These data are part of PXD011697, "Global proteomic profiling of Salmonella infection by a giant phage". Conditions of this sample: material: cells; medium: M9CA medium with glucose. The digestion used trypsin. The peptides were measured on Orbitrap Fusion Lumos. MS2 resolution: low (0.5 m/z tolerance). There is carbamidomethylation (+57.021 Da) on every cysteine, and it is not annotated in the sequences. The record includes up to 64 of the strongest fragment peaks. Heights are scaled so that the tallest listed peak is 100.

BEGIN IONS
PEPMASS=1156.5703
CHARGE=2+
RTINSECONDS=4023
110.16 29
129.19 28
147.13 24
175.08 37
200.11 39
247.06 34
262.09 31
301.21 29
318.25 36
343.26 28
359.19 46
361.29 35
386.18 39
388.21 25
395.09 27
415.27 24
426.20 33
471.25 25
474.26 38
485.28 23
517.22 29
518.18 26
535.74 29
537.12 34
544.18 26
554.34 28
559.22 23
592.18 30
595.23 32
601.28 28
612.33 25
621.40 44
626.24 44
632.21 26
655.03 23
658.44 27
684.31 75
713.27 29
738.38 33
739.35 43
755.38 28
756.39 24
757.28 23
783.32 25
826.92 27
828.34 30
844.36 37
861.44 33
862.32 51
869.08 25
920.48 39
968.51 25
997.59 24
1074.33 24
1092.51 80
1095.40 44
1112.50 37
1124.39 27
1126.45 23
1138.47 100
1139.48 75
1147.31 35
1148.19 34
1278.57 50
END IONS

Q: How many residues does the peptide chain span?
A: The peptide has 23 residues.

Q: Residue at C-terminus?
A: Lysine [K].

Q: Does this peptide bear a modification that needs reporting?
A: Negative.

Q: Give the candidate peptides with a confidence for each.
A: FVAQADPAAYPGGVVNAPIDPDK
Est. probability: 0.90

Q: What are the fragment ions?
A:
147.13  y1
262.09  y2
359.19  y3
474.26  y4
684.31  y6
755.38  y7
968.51  y9
1124.39  y11
1278.57  y13
247.06  b2
318.25  b3
517.22  b5
632.21  b6
129.19  y1-H2O
783.32  b8-NH3
1147.31  precursor-H2O 2+

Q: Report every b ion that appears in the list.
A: b2, b3, b5 and b6.

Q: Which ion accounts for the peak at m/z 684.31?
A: Assignment for m/z 684.31: y6, i.e. the last 6 residues (PIDPDK), charge 1+.

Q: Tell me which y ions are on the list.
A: y1, y2, y3, y4, y6, y7, y9, y11 and y13.

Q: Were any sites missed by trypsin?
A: None present.